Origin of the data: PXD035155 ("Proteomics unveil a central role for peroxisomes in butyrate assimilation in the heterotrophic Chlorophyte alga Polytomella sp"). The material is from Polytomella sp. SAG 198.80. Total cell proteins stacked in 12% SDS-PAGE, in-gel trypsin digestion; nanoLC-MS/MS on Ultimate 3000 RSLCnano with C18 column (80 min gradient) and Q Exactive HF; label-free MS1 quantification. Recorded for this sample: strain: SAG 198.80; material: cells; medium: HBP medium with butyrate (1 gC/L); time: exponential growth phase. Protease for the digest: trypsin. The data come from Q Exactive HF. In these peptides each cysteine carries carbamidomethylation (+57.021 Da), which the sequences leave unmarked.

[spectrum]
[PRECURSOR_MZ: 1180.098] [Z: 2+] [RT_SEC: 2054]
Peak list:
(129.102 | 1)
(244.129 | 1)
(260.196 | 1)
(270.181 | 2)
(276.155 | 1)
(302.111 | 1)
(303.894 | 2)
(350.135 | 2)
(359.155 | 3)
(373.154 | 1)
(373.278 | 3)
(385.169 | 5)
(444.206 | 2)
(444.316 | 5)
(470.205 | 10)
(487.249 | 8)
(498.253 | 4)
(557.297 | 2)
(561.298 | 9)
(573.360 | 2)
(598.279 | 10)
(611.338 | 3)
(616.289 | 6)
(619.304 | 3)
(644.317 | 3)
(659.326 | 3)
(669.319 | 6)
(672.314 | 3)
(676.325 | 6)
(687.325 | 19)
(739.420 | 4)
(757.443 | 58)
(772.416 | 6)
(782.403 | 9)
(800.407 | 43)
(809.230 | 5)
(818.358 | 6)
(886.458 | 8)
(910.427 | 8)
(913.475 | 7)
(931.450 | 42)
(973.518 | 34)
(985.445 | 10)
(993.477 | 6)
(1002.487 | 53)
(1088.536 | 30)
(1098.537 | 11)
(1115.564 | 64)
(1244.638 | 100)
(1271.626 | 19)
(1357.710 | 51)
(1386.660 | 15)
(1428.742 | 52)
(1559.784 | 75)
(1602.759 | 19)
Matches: {"KDDKEAIMAIGVDSEPSEALLK": "90%"}
Modifications: none | Elemental formula: C101H171N25O37S | Calculated monoisotopic mass: 2358.1988 Da | Intensity explained: 86% | Protein: phosphoglycerate dehydrogenase (A6XGS4)
Peak annotations: 129.102 (y1-H2O) | 244.129 (b2) | 260.196 (y2) | 270.181 (internal IGV) | 359.155 (b3) | 373.278 (y3) | 385.169 (internal PSEA) | 444.206 (internal DKEA) | 444.316 (y4) | 487.249 (b4) | 498.253 (internal PSEAL) | 573.360 (y5) | 598.279 (b5-H2O) | 611.338 (internal PSEALL) | 616.289 (b5) | 669.319 (b6-H2O) | 687.325 (b6) | 739.420 (y7-H2O) | 757.443 (y7) | 772.416 (a7) | 782.403 (b7-H2O) | 800.407 (b7) | 931.450 (b8) | 973.518 (y9) | 985.445 (b19-NH3 2+) | 1002.487 (b9) | 1088.536 (y10) | 1098.537 (b10-NH3) | 1115.564 (b10) | 1244.638 (y12) | 1357.710 (y13) | 1428.742 (y14) | 1559.784 (y15) | 1602.759 (b15)